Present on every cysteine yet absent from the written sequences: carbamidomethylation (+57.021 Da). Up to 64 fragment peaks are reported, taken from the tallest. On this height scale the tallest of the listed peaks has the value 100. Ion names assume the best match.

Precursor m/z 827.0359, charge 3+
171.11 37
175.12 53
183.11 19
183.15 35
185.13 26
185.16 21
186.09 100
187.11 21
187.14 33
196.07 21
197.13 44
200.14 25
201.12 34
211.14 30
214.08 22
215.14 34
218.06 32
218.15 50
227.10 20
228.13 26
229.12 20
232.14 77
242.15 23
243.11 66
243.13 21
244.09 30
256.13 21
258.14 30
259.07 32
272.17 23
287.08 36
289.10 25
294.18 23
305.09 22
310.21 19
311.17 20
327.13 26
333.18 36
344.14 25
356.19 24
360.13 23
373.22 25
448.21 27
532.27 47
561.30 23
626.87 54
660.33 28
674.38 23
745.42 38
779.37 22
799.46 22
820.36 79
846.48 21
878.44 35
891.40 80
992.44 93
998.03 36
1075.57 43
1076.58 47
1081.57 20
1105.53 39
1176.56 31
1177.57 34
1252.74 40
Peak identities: 218.15 [y2+ +AK], 333.18 [y3+ +D], 532.27 [y5+ +AQ], 660.33 [y6+ +Q], 820.36 [y7+ +C], 891.40 [y8+ +A], 992.44 [y9+ +T], 1105.53 [y10+ +I], 1176.56 [y11+ +A], 218.06 [b2+ +GC], 305.09 [b3+ +S], 200.14 [y2-H2O+], 201.12 [y2-NH3+], 287.08 [b3-H2O+], 344.14 [int. DDI], 360.13 [int. ACQ], 1177.57 [y11+ M+1]
Proposed sequence: GCSVDDIYYMVAITACQAQDAK [99%]
Elemental formula: C104H163N27O37S3
Theoretical neutral mass: 2478.0865 Da
Mass error: -0.3 ppm
Backbone bonds with an ion: 11 of 21

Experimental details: The proteins had been digested by trypsin. The fragmentation method was HCD, and the measurements were made on Q Exactive.